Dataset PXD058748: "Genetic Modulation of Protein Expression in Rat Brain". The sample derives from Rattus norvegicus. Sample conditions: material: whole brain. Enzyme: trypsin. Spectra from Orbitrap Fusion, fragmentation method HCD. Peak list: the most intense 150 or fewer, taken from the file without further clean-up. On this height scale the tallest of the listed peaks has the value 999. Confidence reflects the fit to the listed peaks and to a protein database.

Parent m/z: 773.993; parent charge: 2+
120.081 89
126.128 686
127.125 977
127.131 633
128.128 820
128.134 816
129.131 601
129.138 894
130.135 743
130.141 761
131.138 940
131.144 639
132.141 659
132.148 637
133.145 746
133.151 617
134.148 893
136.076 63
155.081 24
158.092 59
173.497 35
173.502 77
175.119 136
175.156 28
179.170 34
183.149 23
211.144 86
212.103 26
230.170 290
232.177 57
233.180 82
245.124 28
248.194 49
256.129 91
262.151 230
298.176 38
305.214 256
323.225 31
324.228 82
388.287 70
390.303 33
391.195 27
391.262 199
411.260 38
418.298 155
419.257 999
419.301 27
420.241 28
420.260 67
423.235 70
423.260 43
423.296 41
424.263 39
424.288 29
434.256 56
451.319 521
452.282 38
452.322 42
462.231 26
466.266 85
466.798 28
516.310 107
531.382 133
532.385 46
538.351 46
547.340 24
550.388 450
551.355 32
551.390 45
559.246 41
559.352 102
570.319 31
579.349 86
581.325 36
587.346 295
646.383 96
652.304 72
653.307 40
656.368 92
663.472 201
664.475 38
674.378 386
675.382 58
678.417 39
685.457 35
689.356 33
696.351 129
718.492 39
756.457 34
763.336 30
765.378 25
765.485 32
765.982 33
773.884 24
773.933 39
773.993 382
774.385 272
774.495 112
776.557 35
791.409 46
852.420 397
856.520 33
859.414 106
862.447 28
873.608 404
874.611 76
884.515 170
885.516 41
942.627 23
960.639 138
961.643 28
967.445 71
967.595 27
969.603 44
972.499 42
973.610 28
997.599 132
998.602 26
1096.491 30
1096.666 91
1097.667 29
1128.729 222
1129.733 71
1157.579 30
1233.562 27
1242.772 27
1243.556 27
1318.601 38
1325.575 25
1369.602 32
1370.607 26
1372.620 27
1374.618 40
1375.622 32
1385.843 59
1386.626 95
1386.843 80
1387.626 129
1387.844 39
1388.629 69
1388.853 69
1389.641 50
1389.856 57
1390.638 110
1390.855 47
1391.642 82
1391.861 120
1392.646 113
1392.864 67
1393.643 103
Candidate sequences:
1. [TMTpro]-NPASPLIVK[TMTpro] (confidence 0.99)
Intensity explained: 77% | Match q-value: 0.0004 | Protein match: GPRIN family member 3 (Gprin3, A0ABK0LZG4) | Species: Rattus norvegicus
Peak annotations: b1 = 419.26, reporter = 127.13, reporter = 131.14, reporter = 129.14, reporter = 134.15, reporter = 128.13, reporter = 128.13, reporter = 130.14, reporter = 133.15, reporter = 130.14, reporter = 126.13, reporter = 132.14, reporter = 131.14, reporter = 132.15, reporter = 127.13, reporter = 133.15, reporter = 129.13, y1 = 451.32, y2 = 550.39, y5 = 873.61, b4 = 674.38, precursor++ = 773.99, b3 = 587.35, cleaved tag = 305.21, y8 = 1128.73, y3 = 663.47, a1 = 391.26, b6 = 884.52, y6 = 960.64, b7 = 997.60, precursor++ isotope = 774.50, b2 = 516.31, a3 = 559.35, a4 = 646.38, b4-H2O = 656.37, b8 = 1096.67, int PAS = 256.13, int PASPLI = 579.35, int PL = 211.14, int PASPL = 466.27, int PLI = 324.23, y5 isotope = 874.61, y8 isotope = 1129.73, b1 isotope = 420.26, b4 isotope = 675.38, y2 isotope = 551.39, a7 = 969.60, y1 isotope = 452.32, b6 isotope = 885.52, int PLIV = 423.30, int SPLI = 411.26, int SPL = 298.18, y3 isotope = 664.48, y4 = 776.56, a6 = 856.52, precursor-NH3++ isotope = 765.98, precursor-NH3++ = 765.49, b3-NH3 = 570.32, b8 isotope = 1097.67, y6 isotope = 961.64, b7 isotope = 998.60, y6-H2O = 942.63, int PL-CO = 183.15
Probable second peptide in the scan: [TMTpro]-FEDYLNAESR [z=2] - y1 = 175.12, y2 = 262.15, y3 = 391.20, y4 = 462.23, b2 = 581.33, y6 = 689.36, b3 = 696.35, y7 = 852.42, b4 = 859.41, y8 = 967.45, b5 = 972.50, y9 = 1096.49, b7 = 1157.58